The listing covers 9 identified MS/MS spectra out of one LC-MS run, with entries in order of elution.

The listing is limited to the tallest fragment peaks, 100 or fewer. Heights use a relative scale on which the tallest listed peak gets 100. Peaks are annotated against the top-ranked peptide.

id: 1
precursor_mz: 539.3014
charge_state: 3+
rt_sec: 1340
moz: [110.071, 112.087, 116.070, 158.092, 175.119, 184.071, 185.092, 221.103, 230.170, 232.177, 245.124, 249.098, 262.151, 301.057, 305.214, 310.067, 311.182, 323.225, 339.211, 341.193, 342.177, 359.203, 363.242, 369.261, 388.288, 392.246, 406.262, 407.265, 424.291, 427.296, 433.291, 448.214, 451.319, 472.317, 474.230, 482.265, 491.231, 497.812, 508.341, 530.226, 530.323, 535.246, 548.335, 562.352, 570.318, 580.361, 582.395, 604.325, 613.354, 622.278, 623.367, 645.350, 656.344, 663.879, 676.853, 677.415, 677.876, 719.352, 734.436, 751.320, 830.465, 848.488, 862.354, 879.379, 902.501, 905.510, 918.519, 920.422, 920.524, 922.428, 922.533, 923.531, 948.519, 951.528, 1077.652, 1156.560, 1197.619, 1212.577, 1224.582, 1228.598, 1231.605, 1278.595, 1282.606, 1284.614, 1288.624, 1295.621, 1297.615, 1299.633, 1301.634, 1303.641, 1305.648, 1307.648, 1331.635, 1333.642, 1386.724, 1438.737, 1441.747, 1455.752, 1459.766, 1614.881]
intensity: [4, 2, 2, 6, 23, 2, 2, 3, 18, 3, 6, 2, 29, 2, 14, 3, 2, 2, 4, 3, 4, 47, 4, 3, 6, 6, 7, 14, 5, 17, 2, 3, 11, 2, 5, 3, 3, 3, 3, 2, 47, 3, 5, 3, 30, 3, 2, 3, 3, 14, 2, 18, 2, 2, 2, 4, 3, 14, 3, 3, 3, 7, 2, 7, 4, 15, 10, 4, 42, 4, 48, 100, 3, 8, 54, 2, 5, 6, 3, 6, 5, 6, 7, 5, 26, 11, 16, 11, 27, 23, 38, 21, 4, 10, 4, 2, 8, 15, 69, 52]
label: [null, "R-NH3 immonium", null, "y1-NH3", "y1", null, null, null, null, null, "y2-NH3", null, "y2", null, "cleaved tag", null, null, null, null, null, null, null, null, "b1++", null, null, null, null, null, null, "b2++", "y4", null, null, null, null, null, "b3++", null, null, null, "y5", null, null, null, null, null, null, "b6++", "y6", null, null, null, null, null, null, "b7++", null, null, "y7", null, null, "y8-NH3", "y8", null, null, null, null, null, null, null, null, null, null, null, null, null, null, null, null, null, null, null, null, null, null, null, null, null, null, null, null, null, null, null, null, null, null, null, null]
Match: (tmtpro)-K(tmtpro)QESSGESR
Probability: 90%
Modifications: a TMTpro tag on the N-terminus and a TMTpro tag on K1; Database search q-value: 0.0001; Species: Mus musculus; Order taken from the database: none

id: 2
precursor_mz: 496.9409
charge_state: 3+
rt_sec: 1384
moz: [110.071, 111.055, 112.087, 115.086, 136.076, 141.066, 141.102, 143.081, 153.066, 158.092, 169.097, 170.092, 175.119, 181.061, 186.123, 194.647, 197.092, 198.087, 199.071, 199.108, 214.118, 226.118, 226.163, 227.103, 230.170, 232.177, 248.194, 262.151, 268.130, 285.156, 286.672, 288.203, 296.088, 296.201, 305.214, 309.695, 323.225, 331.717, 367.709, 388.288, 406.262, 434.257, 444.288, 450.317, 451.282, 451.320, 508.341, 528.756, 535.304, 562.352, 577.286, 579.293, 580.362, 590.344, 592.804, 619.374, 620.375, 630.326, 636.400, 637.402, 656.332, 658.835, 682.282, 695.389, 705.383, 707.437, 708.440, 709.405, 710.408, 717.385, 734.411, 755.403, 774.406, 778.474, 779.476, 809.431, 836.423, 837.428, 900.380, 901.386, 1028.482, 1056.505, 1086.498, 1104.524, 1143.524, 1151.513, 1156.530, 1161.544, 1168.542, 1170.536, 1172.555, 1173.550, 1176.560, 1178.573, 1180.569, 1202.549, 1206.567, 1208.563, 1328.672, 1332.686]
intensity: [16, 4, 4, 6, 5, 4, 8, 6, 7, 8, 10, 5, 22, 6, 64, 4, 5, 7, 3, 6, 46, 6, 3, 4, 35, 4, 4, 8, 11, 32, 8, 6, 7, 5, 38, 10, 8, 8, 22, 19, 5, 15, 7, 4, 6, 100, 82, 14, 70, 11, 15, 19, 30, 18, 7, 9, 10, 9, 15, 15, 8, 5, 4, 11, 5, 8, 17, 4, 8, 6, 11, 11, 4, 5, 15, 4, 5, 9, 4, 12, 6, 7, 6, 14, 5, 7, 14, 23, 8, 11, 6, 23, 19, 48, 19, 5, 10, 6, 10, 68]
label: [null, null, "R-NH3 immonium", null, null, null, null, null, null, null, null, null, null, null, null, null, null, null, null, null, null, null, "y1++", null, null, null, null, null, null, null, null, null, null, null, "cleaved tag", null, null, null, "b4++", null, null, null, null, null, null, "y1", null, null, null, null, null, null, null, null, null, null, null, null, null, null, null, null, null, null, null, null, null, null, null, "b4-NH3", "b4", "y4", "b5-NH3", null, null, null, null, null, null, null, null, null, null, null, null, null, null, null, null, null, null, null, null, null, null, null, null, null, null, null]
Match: (tmtpro)-RTGDGSC(cam)K(tmtpro)
Probability: 90%
Modifications: a TMTpro tag on the N-terminus, carbamidomethylation on C7 and a TMTpro tag on K8; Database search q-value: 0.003; Species: Mus musculus; Order taken from the database: R1-D4, G5-C7

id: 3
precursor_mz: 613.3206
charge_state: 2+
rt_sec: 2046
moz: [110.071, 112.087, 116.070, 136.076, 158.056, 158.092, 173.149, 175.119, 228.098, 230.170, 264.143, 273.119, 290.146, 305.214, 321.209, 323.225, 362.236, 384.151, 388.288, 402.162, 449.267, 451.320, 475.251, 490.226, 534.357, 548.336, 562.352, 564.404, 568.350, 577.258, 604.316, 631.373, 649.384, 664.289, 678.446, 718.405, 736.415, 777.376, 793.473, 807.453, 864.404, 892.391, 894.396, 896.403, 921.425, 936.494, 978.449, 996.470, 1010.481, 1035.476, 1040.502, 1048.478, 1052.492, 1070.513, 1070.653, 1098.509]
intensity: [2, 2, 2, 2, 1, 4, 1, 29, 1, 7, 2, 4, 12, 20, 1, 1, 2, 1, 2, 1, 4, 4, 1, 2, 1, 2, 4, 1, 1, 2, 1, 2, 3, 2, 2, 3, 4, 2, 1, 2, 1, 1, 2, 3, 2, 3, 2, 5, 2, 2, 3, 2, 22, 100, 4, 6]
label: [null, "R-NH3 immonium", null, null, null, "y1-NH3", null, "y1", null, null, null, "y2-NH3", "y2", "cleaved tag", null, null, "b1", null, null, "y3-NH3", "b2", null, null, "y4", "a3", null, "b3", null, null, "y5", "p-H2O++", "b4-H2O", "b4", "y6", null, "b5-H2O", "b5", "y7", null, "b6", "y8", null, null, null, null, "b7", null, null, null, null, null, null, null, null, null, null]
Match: (tmtpro)-GSLSSAEDR
Probability: 99%
Modifications: a TMTpro tag on the N-terminus; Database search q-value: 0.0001; Species: Mus musculus; Order taken from the database: none

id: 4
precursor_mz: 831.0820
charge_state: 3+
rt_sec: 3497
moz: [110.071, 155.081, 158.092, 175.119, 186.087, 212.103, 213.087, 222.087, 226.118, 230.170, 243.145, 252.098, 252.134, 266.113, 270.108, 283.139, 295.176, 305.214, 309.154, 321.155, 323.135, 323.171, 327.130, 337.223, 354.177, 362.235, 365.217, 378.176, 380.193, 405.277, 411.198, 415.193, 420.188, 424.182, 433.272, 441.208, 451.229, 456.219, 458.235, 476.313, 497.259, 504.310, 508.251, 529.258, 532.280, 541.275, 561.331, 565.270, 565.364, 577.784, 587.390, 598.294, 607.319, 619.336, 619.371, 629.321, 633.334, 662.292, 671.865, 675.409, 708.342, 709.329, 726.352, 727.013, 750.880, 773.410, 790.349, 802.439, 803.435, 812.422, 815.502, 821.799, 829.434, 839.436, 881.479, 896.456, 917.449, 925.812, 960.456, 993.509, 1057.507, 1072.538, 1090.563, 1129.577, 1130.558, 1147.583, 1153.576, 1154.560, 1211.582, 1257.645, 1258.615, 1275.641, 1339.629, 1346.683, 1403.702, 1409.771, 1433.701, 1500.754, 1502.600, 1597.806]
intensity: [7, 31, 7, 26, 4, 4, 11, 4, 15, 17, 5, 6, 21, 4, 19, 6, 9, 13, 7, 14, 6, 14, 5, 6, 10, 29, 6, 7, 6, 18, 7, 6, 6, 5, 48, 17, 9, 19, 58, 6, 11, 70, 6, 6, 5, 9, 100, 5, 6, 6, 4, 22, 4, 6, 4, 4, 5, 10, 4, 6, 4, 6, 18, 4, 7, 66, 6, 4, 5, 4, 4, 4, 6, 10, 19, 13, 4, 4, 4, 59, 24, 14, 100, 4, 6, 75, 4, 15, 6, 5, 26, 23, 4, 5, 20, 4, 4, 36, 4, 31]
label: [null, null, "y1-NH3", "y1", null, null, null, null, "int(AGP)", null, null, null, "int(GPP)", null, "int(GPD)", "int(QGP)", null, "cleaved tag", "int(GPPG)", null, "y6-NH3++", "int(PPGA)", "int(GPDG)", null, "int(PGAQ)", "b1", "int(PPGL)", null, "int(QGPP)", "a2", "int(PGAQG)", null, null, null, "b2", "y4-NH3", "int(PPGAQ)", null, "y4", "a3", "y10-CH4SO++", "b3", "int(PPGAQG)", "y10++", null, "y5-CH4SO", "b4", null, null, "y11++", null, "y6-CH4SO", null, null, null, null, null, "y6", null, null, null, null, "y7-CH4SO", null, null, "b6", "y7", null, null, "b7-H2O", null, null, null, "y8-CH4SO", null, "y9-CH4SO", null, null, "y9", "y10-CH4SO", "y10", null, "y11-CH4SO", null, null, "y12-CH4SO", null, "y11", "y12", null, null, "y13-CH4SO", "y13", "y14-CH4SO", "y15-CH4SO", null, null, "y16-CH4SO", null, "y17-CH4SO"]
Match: (tmtpro)-GAAGPDGPPGAQGPPGLQGM(ox)PGER
Probability: 99%
Modifications: a TMTpro tag on the N-terminus and oxidation on M20; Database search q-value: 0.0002; Species: Mus musculus; Order taken from the database: P5-D6, G7-A11, G16-L17, G19-M20, P21-E23

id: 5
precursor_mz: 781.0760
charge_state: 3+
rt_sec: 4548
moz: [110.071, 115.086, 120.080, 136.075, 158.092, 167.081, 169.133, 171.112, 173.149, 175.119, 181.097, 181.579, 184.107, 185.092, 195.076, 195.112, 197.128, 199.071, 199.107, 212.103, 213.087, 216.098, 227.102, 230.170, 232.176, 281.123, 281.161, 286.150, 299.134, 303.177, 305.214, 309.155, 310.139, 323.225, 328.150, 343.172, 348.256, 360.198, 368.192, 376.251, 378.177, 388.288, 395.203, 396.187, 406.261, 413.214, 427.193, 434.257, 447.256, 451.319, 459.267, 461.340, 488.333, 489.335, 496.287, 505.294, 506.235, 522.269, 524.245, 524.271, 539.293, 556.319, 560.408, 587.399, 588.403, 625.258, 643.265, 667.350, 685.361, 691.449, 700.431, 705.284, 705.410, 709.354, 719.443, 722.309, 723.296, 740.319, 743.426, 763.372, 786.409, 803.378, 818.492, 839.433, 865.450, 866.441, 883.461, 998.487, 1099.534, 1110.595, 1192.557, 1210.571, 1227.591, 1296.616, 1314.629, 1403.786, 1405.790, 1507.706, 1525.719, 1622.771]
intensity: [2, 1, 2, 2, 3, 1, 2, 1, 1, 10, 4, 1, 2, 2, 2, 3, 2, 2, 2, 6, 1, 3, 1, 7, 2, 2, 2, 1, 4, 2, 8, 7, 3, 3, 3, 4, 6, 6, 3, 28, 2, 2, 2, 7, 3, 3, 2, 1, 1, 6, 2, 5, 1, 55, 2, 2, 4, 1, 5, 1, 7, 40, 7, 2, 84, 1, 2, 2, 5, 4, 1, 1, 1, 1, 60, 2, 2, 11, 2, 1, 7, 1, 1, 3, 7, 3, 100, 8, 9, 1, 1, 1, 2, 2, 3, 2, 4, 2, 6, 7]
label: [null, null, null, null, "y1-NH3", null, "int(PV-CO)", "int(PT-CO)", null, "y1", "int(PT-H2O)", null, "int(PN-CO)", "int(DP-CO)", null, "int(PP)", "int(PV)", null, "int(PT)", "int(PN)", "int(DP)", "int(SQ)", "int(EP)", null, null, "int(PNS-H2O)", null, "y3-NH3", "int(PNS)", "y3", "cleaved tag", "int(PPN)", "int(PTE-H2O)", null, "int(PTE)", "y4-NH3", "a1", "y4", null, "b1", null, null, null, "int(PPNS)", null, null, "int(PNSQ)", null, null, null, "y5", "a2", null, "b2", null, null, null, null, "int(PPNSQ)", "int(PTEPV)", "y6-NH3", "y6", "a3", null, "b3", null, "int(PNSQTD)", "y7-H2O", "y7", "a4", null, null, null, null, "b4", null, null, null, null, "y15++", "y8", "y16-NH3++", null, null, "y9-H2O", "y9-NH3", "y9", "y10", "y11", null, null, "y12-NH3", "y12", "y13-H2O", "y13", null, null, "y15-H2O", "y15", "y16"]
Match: (tmtpro)-ALVMPPNSQTDPTEPVGGAR
Probability: 99%
Modifications: a TMTpro tag on the N-terminus; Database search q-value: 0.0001; Species: Mus musculus; Order taken from the database: P6-N7, G18-A19

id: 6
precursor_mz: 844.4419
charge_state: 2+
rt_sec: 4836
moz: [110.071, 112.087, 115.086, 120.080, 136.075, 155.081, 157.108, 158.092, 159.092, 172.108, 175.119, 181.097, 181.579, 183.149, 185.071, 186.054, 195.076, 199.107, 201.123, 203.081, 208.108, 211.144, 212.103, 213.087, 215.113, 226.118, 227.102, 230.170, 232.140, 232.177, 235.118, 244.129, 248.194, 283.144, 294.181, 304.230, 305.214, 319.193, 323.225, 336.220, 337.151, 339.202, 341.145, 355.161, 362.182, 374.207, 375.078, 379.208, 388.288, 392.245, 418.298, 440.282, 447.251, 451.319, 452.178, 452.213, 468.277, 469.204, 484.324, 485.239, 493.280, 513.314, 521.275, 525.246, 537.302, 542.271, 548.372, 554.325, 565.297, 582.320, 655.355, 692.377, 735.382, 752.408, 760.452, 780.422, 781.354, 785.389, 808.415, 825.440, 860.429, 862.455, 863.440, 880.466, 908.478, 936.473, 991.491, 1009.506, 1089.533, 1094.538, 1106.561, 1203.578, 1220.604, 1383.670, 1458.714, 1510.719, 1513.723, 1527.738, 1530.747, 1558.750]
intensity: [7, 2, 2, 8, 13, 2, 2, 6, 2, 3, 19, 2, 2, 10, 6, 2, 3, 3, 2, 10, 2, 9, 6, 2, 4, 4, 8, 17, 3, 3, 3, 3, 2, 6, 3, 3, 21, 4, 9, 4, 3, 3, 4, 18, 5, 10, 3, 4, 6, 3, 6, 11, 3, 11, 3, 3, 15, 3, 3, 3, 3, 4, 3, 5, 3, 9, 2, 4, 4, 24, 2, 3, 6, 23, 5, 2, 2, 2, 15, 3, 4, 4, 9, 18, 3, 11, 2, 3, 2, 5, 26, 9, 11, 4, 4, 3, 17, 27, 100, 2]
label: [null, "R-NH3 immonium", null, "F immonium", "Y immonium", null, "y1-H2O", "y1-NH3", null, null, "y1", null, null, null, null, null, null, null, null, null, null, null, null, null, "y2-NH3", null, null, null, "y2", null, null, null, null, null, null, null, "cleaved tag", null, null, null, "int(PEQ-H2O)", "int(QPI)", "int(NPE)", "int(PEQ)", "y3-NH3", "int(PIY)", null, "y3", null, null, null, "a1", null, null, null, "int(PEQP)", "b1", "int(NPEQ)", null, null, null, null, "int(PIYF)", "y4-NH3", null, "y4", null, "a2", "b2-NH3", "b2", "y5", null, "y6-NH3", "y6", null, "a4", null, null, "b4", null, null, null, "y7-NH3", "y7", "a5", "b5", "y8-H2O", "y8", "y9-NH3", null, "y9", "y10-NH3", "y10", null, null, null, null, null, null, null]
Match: (tmtpro)-YNPEQPIYFGR
Probability: 99%
Modifications: a TMTpro tag on the N-terminus; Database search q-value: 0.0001; Species: Mus musculus; Order taken from the database: none

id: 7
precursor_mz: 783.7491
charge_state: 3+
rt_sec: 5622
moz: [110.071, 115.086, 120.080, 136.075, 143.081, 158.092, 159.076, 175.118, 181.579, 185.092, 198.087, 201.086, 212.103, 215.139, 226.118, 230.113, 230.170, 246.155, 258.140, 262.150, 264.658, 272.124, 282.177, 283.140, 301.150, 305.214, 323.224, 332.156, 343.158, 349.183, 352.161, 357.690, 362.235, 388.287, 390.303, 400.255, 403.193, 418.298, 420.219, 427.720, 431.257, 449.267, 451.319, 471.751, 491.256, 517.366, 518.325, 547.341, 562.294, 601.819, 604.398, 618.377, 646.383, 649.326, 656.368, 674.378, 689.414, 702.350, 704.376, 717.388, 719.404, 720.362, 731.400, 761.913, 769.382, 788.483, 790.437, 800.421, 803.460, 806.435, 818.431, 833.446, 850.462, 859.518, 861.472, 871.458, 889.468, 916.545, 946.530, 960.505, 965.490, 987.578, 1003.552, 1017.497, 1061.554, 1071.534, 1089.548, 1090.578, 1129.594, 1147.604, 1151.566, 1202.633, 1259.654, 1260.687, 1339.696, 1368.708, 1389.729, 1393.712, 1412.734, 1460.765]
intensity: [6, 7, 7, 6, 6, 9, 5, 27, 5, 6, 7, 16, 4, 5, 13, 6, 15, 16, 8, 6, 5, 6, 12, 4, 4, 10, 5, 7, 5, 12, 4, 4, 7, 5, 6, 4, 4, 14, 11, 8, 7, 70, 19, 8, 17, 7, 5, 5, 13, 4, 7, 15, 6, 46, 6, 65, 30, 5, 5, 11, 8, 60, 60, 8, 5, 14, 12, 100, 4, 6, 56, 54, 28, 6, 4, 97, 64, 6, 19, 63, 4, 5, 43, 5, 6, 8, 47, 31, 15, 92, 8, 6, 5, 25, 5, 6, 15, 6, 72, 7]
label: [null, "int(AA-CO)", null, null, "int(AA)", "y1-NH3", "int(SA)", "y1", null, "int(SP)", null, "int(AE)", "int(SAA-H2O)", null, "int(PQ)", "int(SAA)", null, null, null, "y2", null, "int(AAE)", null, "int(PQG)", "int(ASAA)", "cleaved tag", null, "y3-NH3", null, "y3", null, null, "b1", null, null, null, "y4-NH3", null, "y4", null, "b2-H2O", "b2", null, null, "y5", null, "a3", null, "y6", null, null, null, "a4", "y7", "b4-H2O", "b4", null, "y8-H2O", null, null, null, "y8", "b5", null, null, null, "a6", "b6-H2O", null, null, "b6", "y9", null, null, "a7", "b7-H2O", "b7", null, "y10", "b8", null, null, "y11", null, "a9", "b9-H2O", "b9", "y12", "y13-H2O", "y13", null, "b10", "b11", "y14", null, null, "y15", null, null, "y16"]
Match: (tmtpro)-GSPQGSAAELGSGLLASAAASSR
Probability: 99%
Modifications: a TMTpro tag on the N-terminus; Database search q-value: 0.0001; Species: Mus musculus; Order taken from the database: P3-Q4
Likely interfering peptide: (tmtpro)-LEAAVAQSEQQGEAALSDAR (3+), giving y2 246.16, b2 547.34, b3 618.38, b4 689.41, b5 788.48, b6 859.52, b7 987.58, y10 1017.50

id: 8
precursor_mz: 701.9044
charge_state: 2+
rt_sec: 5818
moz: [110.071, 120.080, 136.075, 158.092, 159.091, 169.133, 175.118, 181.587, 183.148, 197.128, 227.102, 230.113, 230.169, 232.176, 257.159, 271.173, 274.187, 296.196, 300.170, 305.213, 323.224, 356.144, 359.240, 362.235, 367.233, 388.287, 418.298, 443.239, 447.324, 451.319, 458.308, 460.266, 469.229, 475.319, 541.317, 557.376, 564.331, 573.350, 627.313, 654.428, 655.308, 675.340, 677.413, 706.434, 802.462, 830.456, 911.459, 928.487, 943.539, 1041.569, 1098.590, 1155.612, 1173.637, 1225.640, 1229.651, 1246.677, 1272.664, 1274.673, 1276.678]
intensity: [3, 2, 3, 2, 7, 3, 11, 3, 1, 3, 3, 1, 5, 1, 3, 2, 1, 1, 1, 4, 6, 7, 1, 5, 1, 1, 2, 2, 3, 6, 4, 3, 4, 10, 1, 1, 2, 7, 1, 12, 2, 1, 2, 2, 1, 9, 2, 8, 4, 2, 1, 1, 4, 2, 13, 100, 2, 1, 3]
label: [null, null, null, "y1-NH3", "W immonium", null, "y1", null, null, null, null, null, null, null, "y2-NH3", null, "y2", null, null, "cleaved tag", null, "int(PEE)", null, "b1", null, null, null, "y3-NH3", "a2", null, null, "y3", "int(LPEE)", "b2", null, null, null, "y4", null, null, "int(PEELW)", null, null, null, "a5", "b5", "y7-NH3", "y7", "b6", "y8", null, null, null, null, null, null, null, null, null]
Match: (tmtpro)-GLPEELWVR
Probability: 99%
Modifications: a TMTpro tag on the N-terminus; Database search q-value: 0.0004; Species: Mus musculus; Order taken from the database: P3-E5

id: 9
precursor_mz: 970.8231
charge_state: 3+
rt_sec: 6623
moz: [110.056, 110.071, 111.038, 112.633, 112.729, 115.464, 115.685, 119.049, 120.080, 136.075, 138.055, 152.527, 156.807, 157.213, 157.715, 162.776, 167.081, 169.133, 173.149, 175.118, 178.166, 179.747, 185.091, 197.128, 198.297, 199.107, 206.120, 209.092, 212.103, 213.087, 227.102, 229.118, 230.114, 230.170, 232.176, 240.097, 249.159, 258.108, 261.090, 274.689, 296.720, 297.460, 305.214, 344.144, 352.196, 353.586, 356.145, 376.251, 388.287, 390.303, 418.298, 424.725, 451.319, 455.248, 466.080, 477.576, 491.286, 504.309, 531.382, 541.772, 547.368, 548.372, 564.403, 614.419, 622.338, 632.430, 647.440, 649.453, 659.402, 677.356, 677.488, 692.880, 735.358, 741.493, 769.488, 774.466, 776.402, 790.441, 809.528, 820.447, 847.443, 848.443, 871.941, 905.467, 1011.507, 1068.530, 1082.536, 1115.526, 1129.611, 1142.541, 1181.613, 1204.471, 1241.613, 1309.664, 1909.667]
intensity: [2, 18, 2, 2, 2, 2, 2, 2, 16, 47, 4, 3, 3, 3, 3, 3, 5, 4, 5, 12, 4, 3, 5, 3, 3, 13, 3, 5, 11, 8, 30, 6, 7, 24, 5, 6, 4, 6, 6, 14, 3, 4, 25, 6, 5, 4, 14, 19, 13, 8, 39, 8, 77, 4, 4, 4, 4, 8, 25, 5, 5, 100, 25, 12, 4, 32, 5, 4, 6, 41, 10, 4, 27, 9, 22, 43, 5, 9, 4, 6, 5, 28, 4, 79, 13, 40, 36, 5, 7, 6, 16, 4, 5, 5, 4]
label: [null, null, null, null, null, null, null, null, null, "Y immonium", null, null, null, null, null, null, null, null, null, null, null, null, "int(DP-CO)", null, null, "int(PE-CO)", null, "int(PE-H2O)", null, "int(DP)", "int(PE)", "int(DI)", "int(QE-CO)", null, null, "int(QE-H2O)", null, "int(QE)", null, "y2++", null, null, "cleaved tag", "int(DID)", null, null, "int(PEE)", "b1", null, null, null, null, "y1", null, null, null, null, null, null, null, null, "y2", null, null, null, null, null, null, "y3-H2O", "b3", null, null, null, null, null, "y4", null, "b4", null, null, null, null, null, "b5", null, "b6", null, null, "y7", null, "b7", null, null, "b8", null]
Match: (tmtpro)-AWDIDYLQEIDDPEEPEPK(tmtpro)
Probability: 99%
Modifications: a TMTpro tag on the N-terminus and a TMTpro tag on K19; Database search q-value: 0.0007; Species: Mus musculus; Order taken from the database: W2-D3, E9-D12, P13-E15, P16-E17

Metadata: Organism: Mus musculus. Recorded for this sample: material: chondrocytes; extract: total protein (unenriched); fraction: 04. The protease used was trypsin. Instrument for these spectra: Orbitrap Fusion Lumos.